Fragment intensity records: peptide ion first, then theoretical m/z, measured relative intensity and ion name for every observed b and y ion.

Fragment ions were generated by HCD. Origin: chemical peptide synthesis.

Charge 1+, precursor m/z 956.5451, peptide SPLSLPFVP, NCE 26
385.208:498 <b4>
459.260:878 <y4>
498.292:812 <b5>
841.482:1000 <b8>

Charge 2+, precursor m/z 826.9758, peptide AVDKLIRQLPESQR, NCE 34
175.119:289 <y1>
286.140:30 <b3>
303.178:24 <y2>
390.210:206 <y3>
414.235:33 <b4>
462.785:7 <b8++>
507.278:19 <y8++>
519.252:7 <y4>
527.319:100 <b5>
563.820:14 <y9++>
616.305:145 <y5>
620.362:31 <y10++>
632.375:15 <b11++>
640.403:41 <b6>
675.891:123 <b12++>
684.410:1000 <y11++>
729.389:57 <y6>
739.920:7 <b13++>
741.923:34 <y12++>
796.504:40 <b7>
857.448:100 <y7>
924.562:30 <b8>
1013.549:10 <y8>
1037.647:98 <b9>
1263.742:102 <b11>
1350.774:26 <b12>
1367.812:10 <y11>
1478.833:36 <b13>

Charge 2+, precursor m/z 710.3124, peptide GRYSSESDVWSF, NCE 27
166.086:246 <y1>
214.130:13 <b2>
253.118:611 <y2>
377.193:7 <b3>
439.198:147 <y3>
441.683:68 <b8++>
464.225:18 <b4>
491.217:62 <b9++>
538.266:5 <y4>
551.257:17 <b5>
584.257:163 <b10++>
627.773:129 <b11++>
680.300:61 <b6>
767.332:41 <b7>
882.359:582 <b8>
981.427:1000 <b9>
1167.506:539 <b10>
1254.539:62 <b11>

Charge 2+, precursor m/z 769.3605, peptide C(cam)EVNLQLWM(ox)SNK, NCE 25
147.113:68 <y1>
261.156:84 <y2>
290.081:1000 <b2>
348.188:316 <y3>
389.149:667 <b3>
495.223:340 <y4>
503.192:269 <b4>
616.276:362 <b5>
624.824:34 <y10++>
681.302:658 <y5>
744.334:118 <b6>
794.387:666 <y6>
857.419:159 <b7>
922.445:784 <y7>
1035.529:426 <y8>
1043.498:59 <b8>
1149.572:905 <y9>
1190.533:25 <b9>
1248.641:537 <y10>